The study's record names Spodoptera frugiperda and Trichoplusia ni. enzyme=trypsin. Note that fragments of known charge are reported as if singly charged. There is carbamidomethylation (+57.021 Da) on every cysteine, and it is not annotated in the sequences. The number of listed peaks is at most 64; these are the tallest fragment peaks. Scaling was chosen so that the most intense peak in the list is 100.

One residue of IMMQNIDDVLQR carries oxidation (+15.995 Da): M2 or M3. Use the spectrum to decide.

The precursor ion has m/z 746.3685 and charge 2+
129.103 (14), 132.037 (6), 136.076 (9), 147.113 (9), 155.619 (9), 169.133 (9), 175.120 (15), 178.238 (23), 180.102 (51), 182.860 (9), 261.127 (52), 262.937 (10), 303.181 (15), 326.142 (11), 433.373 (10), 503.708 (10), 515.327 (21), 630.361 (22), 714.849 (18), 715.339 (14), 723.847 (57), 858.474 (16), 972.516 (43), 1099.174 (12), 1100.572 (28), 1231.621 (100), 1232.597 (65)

Assigned site M2: IM(ox)MQNIDDVLQR. b2 at 261.127 and y10 at 1231.621 will fit M2 but will not fit M3.

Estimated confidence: confident
Fragment ions: 175.120 = y1 | 303.181 = y2 | 515.327 = y4 | 630.361 = y5 | 858.474 = y7 | 972.516 = y8 | 1100.572 = y9 | 1231.621 = y10 | 261.127 = b2